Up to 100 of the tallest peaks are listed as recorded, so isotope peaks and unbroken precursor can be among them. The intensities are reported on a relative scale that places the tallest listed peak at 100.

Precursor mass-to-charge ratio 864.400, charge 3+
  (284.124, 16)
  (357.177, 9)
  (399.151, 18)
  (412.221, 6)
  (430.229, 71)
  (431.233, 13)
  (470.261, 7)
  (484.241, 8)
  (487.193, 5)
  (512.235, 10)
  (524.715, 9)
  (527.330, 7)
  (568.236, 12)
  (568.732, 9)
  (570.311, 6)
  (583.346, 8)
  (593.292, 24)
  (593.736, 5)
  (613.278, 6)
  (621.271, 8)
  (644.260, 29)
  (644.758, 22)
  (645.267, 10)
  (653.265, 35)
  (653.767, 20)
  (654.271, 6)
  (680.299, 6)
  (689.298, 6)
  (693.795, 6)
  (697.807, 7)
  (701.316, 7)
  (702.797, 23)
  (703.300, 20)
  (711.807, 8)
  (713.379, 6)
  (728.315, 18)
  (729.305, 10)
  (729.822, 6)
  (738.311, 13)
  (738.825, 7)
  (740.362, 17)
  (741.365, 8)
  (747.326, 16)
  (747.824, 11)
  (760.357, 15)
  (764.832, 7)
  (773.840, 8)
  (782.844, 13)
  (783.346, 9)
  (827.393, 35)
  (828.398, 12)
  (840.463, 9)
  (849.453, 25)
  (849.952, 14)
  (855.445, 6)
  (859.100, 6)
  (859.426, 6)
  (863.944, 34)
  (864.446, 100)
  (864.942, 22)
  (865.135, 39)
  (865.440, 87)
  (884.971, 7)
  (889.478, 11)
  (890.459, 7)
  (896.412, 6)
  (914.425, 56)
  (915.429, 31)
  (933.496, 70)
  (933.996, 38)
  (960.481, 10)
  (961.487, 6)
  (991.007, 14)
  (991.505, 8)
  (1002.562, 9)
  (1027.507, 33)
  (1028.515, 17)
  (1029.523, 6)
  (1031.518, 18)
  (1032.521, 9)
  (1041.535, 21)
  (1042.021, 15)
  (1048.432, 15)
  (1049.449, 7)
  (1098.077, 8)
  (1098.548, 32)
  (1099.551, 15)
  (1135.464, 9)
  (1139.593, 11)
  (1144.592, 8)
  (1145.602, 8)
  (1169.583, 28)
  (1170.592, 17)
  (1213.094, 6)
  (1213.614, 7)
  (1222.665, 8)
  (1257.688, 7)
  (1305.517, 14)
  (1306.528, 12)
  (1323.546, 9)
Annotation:
y4: 430.23
y5: 593.29
y6: 740.36
y7: 827.39
y8: 914.43
y9: 1027.51
y10: 1098.55
y11: 1169.58
b4: 487.19
b9: 1048.43
b9++: 524.72
b10: 1135.46
b10++: 568.24
b12: 1323.55
b13++: 711.81
b14++: 747.33
b15++: 782.84
y4-H2O: 412.22
y8-H2O: 896.41
b12-H2O: 1305.52
b12-H2O++: 653.27
b13-H2O++: 702.80
b14-H2O++: 738.31
b15-H2O++: 773.84
int PDA: 284.12
y4 isotope: 431.23
b10++ isotope: 568.73
b12-H2O++ isotope: 653.77
b12-H2O++ 2nd isotope: 654.27
b13-H2O++ isotope: 703.30
y6 isotope: 741.37
b14++ isotope: 747.82
b15++ isotope: 783.35
y7 isotope: 828.40
y8 isotope: 915.43
y9 isotope: 1028.52
y9 2nd isotope: 1029.52
y10 isotope: 1099.55
y11 isotope: 1170.59
b12-H2O isotope: 1306.53
Possible sequences:
1. YDAHPMSM(ox)VSSTVAALSSFYPDAK [50%]
2. YDAHPM(ox)SMVSSTVAALSSFYPDAK [45%]

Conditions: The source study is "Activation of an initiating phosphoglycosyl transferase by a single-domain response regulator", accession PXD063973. Sample from Myxococcus xanthus DK 1622. Sample conditions: strain: DK1622 background; material: cells. Enzymatic digestion was performed using trypsin. Measured on Orbitrap Exploris 480 (HCD).